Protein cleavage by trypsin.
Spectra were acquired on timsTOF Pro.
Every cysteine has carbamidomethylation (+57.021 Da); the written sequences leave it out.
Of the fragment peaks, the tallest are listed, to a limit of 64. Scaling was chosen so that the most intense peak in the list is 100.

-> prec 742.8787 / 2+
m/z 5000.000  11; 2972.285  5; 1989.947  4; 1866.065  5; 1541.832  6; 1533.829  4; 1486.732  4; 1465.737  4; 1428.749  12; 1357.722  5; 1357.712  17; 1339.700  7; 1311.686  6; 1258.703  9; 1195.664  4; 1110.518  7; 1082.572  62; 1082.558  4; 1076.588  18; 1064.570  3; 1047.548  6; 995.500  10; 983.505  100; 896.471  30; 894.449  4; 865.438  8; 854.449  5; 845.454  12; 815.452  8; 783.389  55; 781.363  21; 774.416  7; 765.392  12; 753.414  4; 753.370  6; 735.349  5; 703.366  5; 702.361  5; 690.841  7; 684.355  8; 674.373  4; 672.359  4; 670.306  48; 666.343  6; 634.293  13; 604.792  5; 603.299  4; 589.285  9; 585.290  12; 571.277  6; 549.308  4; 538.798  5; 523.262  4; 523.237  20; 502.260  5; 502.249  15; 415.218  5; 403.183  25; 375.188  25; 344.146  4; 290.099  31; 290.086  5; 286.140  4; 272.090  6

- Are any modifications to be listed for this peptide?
  No modification to report.

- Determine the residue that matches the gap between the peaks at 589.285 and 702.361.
  The gap is 113.076, which matches leucine or isoleucine (L/I), residue mass 113.084.

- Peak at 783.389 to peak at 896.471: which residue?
  The gap comes to 113.082. The residue that fits is leucine or isoleucine (L/I), residue mass 113.084.

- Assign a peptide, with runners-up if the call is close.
    SSDIVSLLFSSDSK (confidence 99%)

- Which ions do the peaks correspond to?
  b3-H2O 272.09
b3 290.10
a4 375.19
b4 403.18
int(SDIV) 415.22
b5 502.25
y5 523.24
b6-H2O 571.28
b6 589.29
y6 670.31
a7 674.37
b7-H2O 684.36
y13-NH3^2 690.84
b7 702.36
y7 783.39
b8 815.45
y8 896.47
y9 983.51
y10-H2O 1064.57
y10 1082.57
y11 1195.66

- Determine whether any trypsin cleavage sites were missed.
  No missed sites.

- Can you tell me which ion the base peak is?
  m/z 983.505 represents y9, namely the last 9 residues (SLLFSSDSK), charge 1+.

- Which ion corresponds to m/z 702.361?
  m/z: 702.361 | Ion: b7 | Description: the first 7 residues (SSDIVSL), charge 1+